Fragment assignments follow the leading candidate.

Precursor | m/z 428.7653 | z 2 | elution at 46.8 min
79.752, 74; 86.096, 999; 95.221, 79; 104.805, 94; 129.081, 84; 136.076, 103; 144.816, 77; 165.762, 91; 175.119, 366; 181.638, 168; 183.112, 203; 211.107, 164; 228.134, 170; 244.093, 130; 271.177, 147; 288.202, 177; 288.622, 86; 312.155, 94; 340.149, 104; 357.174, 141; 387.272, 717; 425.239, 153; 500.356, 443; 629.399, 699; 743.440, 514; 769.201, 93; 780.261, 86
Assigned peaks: 86.096: immonium L/I, 387.272: y3, 629.399: y5, 743.440: y6, 500.356: y4, 175.119: y1, 288.202: y2, 228.134: b2, 211.107: b2-NH3, 271.177: y2-NH3, 357.174: b3, 244.093: int NE, 340.149: b3-NH3
Candidate peptides: {"LNEIVLR": 0.98}
Error: -2.0 ppm; Share of listed intensity explained: 76%; Bonds covered: 6 of 6; Order not fixed by the main ion series: none

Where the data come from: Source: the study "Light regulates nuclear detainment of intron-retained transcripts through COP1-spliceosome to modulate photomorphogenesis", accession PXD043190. The sample originates from Arabidopsis thaliana. Recorded for this sample: genotype: DCS2 overexpression (YFP tag); treatment: immunoprecipitation bait DCS2 (YFP tag). Enzymatic digestion was performed using trypsin. The instrument was Orbitrap Fusion, and the fragmentation method was HCD.